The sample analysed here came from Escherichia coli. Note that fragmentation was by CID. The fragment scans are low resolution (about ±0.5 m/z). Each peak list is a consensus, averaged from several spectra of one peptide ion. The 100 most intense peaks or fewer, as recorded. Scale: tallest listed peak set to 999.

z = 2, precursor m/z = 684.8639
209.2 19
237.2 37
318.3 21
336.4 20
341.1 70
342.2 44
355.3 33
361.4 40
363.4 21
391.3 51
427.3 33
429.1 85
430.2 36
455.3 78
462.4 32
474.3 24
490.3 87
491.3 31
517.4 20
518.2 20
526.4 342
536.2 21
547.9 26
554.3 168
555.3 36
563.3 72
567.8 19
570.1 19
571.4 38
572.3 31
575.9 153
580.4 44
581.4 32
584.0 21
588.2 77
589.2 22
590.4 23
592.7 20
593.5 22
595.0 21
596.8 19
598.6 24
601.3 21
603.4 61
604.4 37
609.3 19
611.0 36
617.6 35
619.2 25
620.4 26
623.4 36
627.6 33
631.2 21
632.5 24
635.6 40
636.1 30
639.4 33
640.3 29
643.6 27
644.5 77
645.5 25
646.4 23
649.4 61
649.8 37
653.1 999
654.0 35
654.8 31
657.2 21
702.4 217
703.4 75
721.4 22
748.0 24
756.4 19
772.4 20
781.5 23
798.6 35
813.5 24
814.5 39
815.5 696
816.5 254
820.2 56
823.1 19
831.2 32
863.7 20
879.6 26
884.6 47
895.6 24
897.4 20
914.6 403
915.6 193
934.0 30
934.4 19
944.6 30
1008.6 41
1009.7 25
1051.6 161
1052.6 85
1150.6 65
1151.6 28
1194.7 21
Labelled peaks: 474.3 y3+ | 702.4 y5+ | 815.5 y6+ | 914.6 y7+ | 1051.6 y8+ | 526.4 y8++ | 1150.6 y9+ | 575.9 y9++ | 318.3 b3+ | 455.3 b4+ | 554.3 b5+ | 781.5 b7+ | 895.6 b8+ | 1008.6 b9+ | 1194.7 b10+ | 536.2 b5-H2O+ | 427.3 a4+ | 639.4 a6+ | 555.3 b5+ isotope | 703.4 y5+ isotope | 816.5 y6+ isotope | 915.6 y7+ isotope | 1009.7 b9+ isotope | 1052.6 y8+ isotope | 1151.6 y9+ isotope
Suggested sequence: AM(ox)VHVLNNIWR
Certainty: near certain, 99%
Mods: oxidation on M2
Calculated mass: 1367.7132 Da
Share of listed intensity explained: 48%
Bonds covered: 9 of 10
Protein: 2-isopropylmalate synthase (leuA, P09151)
Protein's organism: Escherichia coli
Residues whose order the peaks leave open: A1-M2